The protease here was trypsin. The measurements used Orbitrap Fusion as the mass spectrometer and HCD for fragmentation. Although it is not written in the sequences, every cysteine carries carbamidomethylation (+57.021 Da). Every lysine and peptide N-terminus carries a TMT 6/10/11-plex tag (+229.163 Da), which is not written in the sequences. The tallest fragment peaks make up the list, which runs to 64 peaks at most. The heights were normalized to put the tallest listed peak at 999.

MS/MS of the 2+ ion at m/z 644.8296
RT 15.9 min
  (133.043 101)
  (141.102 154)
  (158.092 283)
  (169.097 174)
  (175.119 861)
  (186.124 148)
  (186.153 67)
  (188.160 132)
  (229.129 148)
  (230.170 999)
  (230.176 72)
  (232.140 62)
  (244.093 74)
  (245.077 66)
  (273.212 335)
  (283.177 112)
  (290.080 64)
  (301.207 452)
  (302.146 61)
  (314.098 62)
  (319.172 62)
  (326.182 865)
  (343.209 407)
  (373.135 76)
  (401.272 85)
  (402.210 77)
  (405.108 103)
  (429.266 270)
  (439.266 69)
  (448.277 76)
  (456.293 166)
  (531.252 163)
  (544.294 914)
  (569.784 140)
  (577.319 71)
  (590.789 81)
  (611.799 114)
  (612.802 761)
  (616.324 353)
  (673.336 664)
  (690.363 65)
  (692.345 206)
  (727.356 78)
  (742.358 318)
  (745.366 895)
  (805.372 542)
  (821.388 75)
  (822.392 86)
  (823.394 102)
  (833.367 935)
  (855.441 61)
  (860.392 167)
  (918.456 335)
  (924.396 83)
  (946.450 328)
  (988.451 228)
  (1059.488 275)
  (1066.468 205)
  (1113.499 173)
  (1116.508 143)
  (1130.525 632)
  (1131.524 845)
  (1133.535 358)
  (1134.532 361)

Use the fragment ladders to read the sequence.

The precursor at m/z 644.8296 with charge 2+ has a neutral mass of 1287.645 Da.

y ladder from the C-terminus, baseline water + proton = 19.018:
y1 175.119: +156.101 = R
y3 343.209: +168.090 = a gap (could be A + P, in either order)
y4 456.293: +113.084 = L/I
y5 616.324: +160.031 = C(+57.02)
y6 745.366: +129.042 = E
y7 860.392: +115.026 = D
y8 988.451: +128.059 = Q
From the last y ion to the whole peptide (MH+): 300.20 = A with the terminal +229.16

In the b series, reading runs from the N-terminus and begins at a proton (1.007):
b1 301.207: +300.200 = A with the terminal +229.16
b2 429.266: +128.059 = Q
b3 544.294: +115.028 = D
b4 673.336: +129.042 = E
b5 833.367: +160.031 = C(+57.02)
b6 946.450: +113.083 = L/I
Going from the last b ion to the whole peptide (MH+ minus water): 324.19 = a stretch that the mass alone does not identify

From these steps alone: AQDECL[gap 168.090]R. L is written for L/I.

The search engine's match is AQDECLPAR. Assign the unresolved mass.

168.090 = PA (calculated 168.090)
The peptide's calculated mass is 1287.644 Da.

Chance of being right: 99%
Matched peaks: y1+ = 175.119 | y3+ = 343.209 | y4+ = 456.293 | y5+ = 616.324 | y6+ = 745.366 | y7+ = 860.392 | y8+ = 988.451 | b1+ = 301.207 | b2+ = 429.266 | b3+ = 544.294 | b4+ = 673.336 | b5+ = 833.367 | b6+ = 946.450 | y1-NH3+ = 158.092 | y2-NH3+ = 229.129 | y3-NH3+ = 326.182 | y4-NH3+ = 439.266 | y6-H2O+ = 727.356 | a1+ = 273.212 | a2+ = 401.272 | a5+ = 805.372 | a6+ = 918.456 | internal PA-CO = 141.102 | internal PA = 169.097 | internal QD = 244.093 | internal DE = 245.077 | internal EC = 290.080 | internal QDE = 373.135 | internal DEC = 405.108 | C(cam) immonium = 133.043 | cleaved tag = 230.170
Probably mixed in: AFEDEM[Oxidation]SGR (2+), giving y2+ = 232.140 | y3+ = 319.172 | b2+ = 448.277 | b3+ = 577.319 | b4+ = 692.345 | b5+ = 821.388